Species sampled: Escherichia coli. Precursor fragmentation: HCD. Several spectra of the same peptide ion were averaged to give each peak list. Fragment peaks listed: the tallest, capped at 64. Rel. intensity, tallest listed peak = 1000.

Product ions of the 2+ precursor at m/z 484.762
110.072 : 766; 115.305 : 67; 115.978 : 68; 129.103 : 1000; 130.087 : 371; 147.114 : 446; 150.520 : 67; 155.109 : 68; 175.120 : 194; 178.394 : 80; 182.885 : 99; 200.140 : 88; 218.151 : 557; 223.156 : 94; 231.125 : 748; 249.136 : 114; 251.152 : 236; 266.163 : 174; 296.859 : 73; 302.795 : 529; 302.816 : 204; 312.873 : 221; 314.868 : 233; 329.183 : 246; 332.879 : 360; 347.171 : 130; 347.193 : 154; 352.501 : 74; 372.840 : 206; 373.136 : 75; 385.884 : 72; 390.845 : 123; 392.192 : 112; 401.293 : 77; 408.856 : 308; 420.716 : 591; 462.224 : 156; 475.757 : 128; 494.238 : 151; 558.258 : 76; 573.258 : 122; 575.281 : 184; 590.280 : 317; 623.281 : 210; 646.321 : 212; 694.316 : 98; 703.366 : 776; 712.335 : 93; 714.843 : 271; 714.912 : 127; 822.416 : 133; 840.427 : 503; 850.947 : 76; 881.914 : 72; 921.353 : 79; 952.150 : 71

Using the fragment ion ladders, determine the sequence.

The neutral mass calculated from the precursor m/z 484.762 and charge 2+ is 967.509 Da.

y-ion ladder, read starting at the C-terminus, from H2O plus a proton (19.018):
y1 147.114: +128.096 = K
y2 218.151: +71.037 = A
y3 347.193: +129.042 = E
y4 462.224: +115.031 = D
y5 590.280: +128.056 = Q
y6 703.366: +113.086 = L/I
y7 840.427: +137.061 = H
From the last y ion to the intact peptide (MH+): 128.09 = K

b ions: N-terminus first, starting mass one proton (1.007):
b2 266.163: +265.156 = a gap that may be H + K (this step gives no order)
b ion 822.416: +556.253 = a gap (residues unknown)
What is left from the last b ion to MH+ less water: 128.09 = K

Assigned peptide KHLQDEAK, theoretical mass 967.509 Da. The ladders do not distinguish L from I.

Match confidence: confident, 99%
Assigned peaks: 147.114 -> y1, 218.151 -> y2, 347.193 -> y3, 462.224 -> y4, 590.280 -> y5, 703.366 -> y6, 840.427 -> y7, 420.716 -> y7^2+, 266.163 -> b2, 822.416 -> b7, 129.103 -> y1-H2O, 130.087 -> y1-NH3, 200.140 -> y2-H2O, 329.183 -> y3-H2O, 573.258 -> y5-NH3, 249.136 -> b2-NH3, 475.757 -> parent-H2O^2+, 223.156 -> int HL-CO, 251.152 -> int HL, 373.136 -> int QDE, 494.238 -> int HLQD, 110.072 -> Imm-H